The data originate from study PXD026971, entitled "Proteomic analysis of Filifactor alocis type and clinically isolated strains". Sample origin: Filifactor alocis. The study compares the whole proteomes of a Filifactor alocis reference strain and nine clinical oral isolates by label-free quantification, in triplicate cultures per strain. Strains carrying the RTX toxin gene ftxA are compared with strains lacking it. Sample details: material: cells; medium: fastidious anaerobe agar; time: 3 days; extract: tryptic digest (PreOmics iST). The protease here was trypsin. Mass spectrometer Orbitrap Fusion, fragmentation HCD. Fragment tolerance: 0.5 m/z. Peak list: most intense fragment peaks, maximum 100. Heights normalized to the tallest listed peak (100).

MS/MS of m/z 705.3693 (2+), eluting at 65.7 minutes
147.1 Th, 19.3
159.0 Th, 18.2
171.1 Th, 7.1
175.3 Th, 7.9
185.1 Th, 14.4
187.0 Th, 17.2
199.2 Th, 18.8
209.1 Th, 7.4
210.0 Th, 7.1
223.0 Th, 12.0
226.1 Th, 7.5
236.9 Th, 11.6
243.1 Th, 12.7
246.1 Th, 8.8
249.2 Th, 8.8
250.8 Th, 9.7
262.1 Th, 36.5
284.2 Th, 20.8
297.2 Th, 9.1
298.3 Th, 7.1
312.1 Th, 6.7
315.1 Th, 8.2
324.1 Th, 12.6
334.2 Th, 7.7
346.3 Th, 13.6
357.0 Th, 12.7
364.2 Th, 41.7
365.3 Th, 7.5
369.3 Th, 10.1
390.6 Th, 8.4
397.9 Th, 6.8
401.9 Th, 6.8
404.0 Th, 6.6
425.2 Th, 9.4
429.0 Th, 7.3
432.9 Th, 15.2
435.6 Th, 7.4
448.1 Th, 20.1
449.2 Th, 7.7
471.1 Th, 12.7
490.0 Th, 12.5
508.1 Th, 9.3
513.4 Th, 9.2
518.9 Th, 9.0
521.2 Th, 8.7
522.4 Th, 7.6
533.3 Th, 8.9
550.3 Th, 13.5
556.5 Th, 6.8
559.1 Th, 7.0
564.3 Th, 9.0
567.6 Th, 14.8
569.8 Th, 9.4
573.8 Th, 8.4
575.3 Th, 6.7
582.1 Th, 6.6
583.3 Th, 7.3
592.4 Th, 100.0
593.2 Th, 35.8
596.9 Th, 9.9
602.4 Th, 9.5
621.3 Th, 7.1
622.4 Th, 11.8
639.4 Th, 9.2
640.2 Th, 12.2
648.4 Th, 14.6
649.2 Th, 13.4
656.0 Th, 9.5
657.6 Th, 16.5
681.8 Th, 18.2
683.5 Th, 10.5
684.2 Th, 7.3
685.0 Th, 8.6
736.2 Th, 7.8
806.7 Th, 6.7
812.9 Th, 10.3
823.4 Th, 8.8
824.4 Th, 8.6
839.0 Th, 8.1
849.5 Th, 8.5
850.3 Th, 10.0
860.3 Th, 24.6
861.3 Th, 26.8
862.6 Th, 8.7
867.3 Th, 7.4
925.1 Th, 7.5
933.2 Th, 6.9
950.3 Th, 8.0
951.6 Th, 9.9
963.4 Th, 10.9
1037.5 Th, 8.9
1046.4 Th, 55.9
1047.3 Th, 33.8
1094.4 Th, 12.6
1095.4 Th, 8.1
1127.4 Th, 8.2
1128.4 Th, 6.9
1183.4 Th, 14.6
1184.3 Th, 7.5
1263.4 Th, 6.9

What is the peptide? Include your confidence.
ILHWGQNIWDK, probability 99%

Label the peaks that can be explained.
y1: 147.1
y2: 262.1
y3: 448.1
y7: 860.3
y8: 1046.4
y9: 1183.4
y9++: 592.4
b3: 364.2
b4: 550.3
b7: 849.5
b10: 1263.4
b2-H2O: 209.1
b3-H2O: 346.3
a2: 199.2
imm(W): 159.0
b3 M+1: 365.3
y3 M+1: 449.2
y8 M+1: 1047.3
y9 M+1: 1184.3

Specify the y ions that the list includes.
y1, y2, y3, y7, y8 and y9.

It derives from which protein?
Serine hydroxymethyltransferase (glyA, D6GS73), residues 409 to 419.

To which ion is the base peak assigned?
The identity of the m/z 592.4 peak is y9++: the last 9 residues (HWGQNIWDK), charge 2+.